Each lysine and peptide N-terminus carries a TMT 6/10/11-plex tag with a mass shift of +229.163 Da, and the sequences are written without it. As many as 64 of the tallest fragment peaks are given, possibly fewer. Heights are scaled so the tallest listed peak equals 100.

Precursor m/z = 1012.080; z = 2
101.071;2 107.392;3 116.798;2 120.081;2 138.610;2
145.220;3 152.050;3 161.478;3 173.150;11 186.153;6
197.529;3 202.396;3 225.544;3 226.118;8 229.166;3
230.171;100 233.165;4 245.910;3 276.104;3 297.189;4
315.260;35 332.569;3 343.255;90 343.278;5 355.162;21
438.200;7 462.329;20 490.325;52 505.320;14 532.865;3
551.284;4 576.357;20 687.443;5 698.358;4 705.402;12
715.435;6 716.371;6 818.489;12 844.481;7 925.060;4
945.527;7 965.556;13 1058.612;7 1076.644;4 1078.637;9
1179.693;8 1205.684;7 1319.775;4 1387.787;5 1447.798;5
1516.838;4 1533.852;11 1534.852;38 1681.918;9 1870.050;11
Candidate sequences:
- LFPQETLFLEAKE 0.99
Chemical formula: C90[13C]8H153N17[15N]2O26 | Monoisotopic mass: 2022.1443 Da | Matched intensity: 73% | Backbone bonds with an ion: 10 of 12 | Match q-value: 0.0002 | Observed mass: 2022.145 Da | Order not shown by the fragments: P3-Q4, K12-E13
Labelled peaks: 230.171 = tag ion | 343.255 = b(1) | 490.325 = b(2) | 315.260 = a(1) | 355.162 = int(PQE) | 576.357 = y(3) | 462.329 = a(2) | 505.320 = y(2) | 965.556 = y(6) | 705.402 = y(4) | 818.489 = y(5) | 1533.852 = y(11) | 1078.637 = y(7) | 1179.693 = y(8) | 226.118 = int(PQ) | 1058.612 = b(7) | 844.481 = b(5) | 945.527 = b(6) | 1205.684 = b(8) | 715.435 = b(4) | 687.443 = a(4) | 1447.798 = b(10) | 120.081 = imm F | 101.071 = imm Q

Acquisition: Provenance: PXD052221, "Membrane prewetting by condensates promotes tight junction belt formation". The sample was prepared from Canis lupus familiaris. Enzyme used for proteolysis: trypsin. Source instrument: Orbitrap Fusion Lumos.